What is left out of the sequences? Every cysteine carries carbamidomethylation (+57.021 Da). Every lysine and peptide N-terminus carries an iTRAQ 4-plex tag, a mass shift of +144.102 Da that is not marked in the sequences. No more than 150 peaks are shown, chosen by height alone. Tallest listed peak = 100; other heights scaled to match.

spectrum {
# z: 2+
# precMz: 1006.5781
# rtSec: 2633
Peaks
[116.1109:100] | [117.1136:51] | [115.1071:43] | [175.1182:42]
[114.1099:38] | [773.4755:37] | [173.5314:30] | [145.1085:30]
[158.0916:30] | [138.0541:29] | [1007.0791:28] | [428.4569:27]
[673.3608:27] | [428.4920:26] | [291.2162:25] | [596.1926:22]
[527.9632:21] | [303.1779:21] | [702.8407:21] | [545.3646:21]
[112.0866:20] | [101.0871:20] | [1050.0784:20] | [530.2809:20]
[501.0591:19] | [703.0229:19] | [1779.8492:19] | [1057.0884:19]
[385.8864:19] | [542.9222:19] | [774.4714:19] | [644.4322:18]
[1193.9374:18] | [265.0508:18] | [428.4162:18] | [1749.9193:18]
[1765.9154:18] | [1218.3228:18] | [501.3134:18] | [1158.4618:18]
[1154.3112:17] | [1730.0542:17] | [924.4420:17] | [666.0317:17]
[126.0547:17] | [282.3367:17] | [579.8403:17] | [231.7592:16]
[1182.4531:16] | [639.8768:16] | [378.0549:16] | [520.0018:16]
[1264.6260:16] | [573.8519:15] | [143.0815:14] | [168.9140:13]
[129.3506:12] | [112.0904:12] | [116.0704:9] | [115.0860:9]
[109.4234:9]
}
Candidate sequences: {"QKVEPLRAELQEGAR": "90%"}
Theoretical neutral mass: 2011.1418 Da | Precursor mass error: -0.1 ppm | Matched intensity: 35% | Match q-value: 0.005 | Order not fixed by the main ion series: Q1-K2, P5-E9, L10-E12, G13-A14
Peak labels: y1 +R (175.1182); y3 +GA (303.1779); y6 +LQE (673.3608); b2 +QK (545.3646); b3 +V (644.4322); b4 +E (773.4755); y1-NH3 (158.0916); immonium R-NH3 (112.0866); tag ion (145.1085); reporter (114.1099); reporter (115.1071); reporter (116.1109); reporter (117.1136)

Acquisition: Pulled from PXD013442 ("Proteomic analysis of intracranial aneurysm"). The analysed material came from Homo sapiens. The study examines the proteomic basis of intracranial aneurysm formation, rupture and subsequent cerebral vasospasm. Pooled brain vessel tissue and serum from three patient subgroups with intracranial aneurysm and a control group without cerebrovascular disorder were compared by iTRAQ labelling, with each run holding all four groups. Recorded for this sample: material: brain vessel tissue; groups in itraq mix: control and three intracranial aneurysm subgroups (pooled). The digesting enzyme was trypsin. Fragmentation: HCD; instrument: LTQ Orbitrap.